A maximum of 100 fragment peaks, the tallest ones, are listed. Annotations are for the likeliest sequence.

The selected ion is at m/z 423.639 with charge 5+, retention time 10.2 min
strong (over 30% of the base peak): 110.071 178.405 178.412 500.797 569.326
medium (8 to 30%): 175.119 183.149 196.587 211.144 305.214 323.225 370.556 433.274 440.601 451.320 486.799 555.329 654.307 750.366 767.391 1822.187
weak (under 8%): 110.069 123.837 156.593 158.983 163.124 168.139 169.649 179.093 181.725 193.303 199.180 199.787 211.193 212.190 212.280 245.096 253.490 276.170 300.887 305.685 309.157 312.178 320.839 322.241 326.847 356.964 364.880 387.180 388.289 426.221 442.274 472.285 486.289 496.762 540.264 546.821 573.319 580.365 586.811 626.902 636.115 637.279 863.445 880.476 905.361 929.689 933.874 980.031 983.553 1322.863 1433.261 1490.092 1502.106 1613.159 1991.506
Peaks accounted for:
175.119 → y1
312.178 → y2
156.593 → y2²⁺
426.221 → y3
540.264 → y4
654.307 → y5
767.391 → y6
880.476 → y7
472.285 → b6²⁺
500.797 → b7²⁺
569.326 → b8²⁺
637.279 → y5-NH3
750.366 → y6-NH3
863.445 → y7-NH3
983.553 → b7-NH3
110.071 → imm H
305.214 → whole tag
Best hit: (tmtpro)-SRPLANGHPILNNNHR (confidence 0.99)
Modifications: a TMTpro tag on the N-terminus | Matched intensity: 30% | From protein: Ceramide synthase 2 (CERS2, Q96G23) | Protein's organism: Homo sapiens | Order not shown by the fragments: S1-N6

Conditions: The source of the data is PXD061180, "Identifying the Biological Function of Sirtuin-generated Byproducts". The sample analysed here came from Homo sapiens. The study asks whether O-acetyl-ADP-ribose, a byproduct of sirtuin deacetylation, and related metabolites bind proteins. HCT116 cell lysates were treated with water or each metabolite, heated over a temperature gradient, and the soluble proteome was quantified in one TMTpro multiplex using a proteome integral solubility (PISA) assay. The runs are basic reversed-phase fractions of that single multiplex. Sample conditions: strain: HCT116; material: cell lysate; extract: soluble fraction after 48-58 °C heat gradient; multiplexed treatments: water control, O-acetyl-ADP-ribose, ADP-ribose, nicotinamide, NAD, AMP (1 mM each). The sample was digested using trypsin. Fragmentation: HCD; instrument: Orbitrap Fusion Lumos.